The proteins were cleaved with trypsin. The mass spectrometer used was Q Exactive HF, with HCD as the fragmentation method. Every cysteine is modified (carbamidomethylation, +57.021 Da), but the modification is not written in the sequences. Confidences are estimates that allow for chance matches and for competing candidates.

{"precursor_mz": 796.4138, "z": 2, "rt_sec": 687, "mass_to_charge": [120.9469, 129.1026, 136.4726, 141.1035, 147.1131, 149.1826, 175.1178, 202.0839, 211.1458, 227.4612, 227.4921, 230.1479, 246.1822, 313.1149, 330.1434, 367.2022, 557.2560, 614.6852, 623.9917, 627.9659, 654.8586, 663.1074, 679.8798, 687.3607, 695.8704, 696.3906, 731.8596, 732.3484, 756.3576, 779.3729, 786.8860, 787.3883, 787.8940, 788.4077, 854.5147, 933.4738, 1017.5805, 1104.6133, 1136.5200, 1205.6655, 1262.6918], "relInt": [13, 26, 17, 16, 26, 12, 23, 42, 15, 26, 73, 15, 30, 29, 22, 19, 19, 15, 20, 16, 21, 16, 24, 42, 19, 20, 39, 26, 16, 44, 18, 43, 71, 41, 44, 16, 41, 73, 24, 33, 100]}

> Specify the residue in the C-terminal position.
Lysine, written K.

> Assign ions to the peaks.
1262.6918: y11
1104.6133: y9
787.8940: prec-17^2
854.5147: y7
202.0839: b2
687.3607: y12-17^2
1017.5805: y8
1205.6655: y10
246.1822: y2
313.1149: b3-17
147.1131: y1
129.1026: y1-18
1136.5200: b10
330.1434: b3
695.8704: y12^2
211.1458: int(PL)

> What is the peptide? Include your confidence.
SNQGTSYNQRPLVK
Reliability: near certain
Close rivals: none

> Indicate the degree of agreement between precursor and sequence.
Computed m/z 796.4130, giving +1.0 ppm error.

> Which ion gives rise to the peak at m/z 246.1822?
The peak at m/z 246.1822 is y2: the last 2 residues (VK), charge 1+.